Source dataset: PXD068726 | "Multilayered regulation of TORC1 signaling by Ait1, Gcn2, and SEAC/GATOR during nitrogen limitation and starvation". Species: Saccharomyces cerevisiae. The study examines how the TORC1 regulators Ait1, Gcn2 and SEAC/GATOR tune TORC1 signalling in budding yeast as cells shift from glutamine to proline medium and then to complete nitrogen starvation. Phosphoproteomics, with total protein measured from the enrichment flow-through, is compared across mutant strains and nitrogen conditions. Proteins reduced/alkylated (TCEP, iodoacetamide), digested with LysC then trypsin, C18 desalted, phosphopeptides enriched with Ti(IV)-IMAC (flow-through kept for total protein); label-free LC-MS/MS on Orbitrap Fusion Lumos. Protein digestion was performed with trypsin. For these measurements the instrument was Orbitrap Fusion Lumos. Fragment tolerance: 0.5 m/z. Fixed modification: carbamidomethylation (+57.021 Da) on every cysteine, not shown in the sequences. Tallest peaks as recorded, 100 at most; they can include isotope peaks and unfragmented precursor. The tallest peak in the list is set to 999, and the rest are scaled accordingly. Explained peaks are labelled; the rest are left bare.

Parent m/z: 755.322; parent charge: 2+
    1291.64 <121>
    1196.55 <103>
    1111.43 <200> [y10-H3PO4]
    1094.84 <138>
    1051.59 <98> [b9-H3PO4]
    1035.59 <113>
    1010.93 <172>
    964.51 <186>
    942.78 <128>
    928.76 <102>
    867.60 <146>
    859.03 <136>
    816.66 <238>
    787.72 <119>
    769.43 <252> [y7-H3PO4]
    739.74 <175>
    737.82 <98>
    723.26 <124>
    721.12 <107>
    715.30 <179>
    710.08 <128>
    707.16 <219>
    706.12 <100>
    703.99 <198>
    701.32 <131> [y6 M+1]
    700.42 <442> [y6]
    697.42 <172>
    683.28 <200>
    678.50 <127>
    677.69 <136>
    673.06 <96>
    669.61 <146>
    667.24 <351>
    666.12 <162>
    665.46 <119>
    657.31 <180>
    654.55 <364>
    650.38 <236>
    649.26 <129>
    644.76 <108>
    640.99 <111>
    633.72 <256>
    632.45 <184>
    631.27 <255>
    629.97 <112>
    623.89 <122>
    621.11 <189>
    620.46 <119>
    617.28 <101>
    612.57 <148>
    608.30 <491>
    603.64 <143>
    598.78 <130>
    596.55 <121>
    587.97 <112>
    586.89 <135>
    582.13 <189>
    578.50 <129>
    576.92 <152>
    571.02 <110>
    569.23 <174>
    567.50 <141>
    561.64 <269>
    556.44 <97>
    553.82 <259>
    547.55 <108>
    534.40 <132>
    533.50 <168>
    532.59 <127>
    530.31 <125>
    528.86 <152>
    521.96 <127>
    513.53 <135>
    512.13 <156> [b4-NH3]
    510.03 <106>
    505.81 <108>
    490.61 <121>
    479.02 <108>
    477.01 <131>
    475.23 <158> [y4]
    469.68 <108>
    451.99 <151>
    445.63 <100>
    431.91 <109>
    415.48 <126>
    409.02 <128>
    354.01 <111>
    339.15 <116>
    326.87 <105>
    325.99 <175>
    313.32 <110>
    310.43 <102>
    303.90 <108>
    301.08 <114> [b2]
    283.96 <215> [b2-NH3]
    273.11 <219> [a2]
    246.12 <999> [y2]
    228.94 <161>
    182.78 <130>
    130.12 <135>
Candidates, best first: {"NWNNNS(ph)PKNDAR": 0.99}
Formula: C58H89N22O24P | Matched intensity: 18% | Cleavages seen: 4 of 11 | Source protein: Protein SIC1 (SIC1, P38634) | Protein positions: 186-197 | Neutral mass: 1508.629 Da | Order not fixed by the main ion series: N1-W2, N3-S6, P7-K8, N9-D10, A11-R12